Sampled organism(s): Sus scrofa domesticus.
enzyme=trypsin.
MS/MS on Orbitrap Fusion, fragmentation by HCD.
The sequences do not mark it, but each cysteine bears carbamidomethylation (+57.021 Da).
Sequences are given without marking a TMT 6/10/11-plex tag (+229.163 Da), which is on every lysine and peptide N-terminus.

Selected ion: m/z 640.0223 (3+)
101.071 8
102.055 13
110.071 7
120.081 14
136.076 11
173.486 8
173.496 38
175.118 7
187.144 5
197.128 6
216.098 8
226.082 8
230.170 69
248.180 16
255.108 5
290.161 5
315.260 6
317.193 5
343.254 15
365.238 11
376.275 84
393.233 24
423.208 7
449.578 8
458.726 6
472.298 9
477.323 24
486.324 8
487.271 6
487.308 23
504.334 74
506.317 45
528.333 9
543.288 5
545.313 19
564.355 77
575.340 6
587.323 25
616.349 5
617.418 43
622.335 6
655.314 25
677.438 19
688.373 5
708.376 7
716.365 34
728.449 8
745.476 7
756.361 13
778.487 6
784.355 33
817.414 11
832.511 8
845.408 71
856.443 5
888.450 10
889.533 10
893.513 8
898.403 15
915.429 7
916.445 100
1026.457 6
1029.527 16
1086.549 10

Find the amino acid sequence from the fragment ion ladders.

With m/z 640.0223 and charge 3+, the precursor has a neutral mass of 1917.045 Da.

y series, C-terminal residue first, counted from water plus a proton (19.018):
y1 376.275: +357.257 = K(+229.16)
y2 504.334: +128.059 = Q
y3 617.418: +113.084 = L/I
y4 745.476: +128.058 = Q
y5 832.511: +87.035 = S
y6 889.533: +57.022 = G
From the last y ion to the intact peptide (MH+): 1028.52 = an unread stretch

b series from the N-terminal end, starting value H+ (1.007):
b1 343.254: +342.247 = L/I with the terminal +229.16
b2 472.298: +129.044 = E
b3 587.323: +115.025 = D
b4 716.365: +129.042 = E
b5 845.408: +129.043 = tentatively E
b6 916.445: +71.037 = A
b7 1029.527: +113.082 = L/I
b8 1086.549: +57.022 = G

Reading, N- to C-terminus: LEDE[129.043 Da]ALGSQLQK (unresolved stretches are given as masses). L = Leu or Ile.

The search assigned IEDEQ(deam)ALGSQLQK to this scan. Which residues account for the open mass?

Q(deam) weighs 129.043, for the gap of 129.043.
Whole peptide: calculated 1917.046 Da, measured 1917.045.

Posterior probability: 99%
Matched peaks:
  916.445 b6
  376.275 y1
  504.334 y2
  845.408 b5
  230.170 cleaved tag
  617.418 y3
  716.365 b4
  587.323 b3
  487.308 y2-NH3
  1029.527 b7
  343.254 b1
  102.055 E immonium
  817.414 a5
  889.533 y6
  888.450 a6
  1086.549 b8
  472.298 b2
  728.449 y4-NH3
  216.098 int SQ
  486.324 y2-H2O
  101.071 Q immonium
  832.511 y5
  745.476 y4
  315.260 a1
  688.373 a4